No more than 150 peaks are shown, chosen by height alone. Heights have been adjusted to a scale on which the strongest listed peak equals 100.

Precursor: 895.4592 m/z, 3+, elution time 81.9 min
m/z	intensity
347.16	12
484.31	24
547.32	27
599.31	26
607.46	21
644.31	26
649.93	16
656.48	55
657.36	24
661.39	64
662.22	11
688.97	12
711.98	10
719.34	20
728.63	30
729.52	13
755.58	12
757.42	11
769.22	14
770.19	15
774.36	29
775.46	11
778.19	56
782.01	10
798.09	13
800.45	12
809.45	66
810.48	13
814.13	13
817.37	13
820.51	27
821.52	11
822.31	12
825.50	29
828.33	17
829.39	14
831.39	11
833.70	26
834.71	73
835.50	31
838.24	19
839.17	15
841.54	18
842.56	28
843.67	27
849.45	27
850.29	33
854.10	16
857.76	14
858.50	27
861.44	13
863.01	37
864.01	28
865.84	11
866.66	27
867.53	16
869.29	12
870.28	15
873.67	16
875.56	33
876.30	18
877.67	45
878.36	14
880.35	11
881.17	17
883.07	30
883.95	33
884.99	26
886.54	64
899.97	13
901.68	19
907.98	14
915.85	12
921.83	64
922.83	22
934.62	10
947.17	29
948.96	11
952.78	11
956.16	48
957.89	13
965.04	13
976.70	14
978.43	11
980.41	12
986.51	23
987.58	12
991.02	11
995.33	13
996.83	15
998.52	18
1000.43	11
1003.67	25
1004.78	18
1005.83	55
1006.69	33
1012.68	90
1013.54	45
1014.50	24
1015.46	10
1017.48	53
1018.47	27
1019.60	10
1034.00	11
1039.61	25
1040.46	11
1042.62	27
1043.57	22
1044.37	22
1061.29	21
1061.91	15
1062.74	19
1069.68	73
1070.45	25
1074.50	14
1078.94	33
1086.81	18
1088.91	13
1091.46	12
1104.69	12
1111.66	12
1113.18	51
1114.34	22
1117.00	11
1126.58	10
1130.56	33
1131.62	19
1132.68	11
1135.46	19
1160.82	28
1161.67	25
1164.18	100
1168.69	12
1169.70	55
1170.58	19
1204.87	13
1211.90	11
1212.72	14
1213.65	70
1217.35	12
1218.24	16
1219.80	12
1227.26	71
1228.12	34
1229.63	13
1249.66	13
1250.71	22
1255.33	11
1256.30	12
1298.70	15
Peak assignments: y3 +N(deam)GR (347.16) | y5 +SL (547.32) | y6 +N (661.39) | y7 +L (774.36) | y9 +DQ (1017.48) | y10 +L (1130.56) | y11 +V (1229.63) | y15++ (850.29) | y18++ +YSQ (1039.61) | b11 (1212.72) | b14++ +NEV (778.19) | b15++ +L (834.71) | b17++ +DQ (956.16) | b18++ +L (1012.68) | b19++ +N (1069.68) | b20++ +S (1113.18) | b21++ +L (1169.70) | b22++ +N(deam) (1227.26) | y6 isotope (662.22) | y7 isotope (775.46) | y9 isotope (1018.47) | y10 isotope (1131.62)
Top hit: SHIGLVYSQQVNEVLDQLNSLN(deam)GR (0.95)
Modified residues: deamidation on N22 | Monoisotopic mass: 2683.3566 Da | Bond coverage: 12 of 23 | Taxon: Mus musculus | Precursor neutral mass: 2683.356 Da | Residues the ladder does not order: S1-V6, Y7-Q9, Q10-V11, N12-E13, D16-Q17, G23-R24

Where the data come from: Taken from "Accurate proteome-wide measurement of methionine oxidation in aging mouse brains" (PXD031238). Derived from Mus musculus. Sample conditions: strain: C57BL/6; material: brain cortex. The digest was prepared with trypsin. The instrument in this experiment was Orbitrap Fusion Lumos; ions were fragmented by CID. Fragment m/z values are accurate only to about 0.5.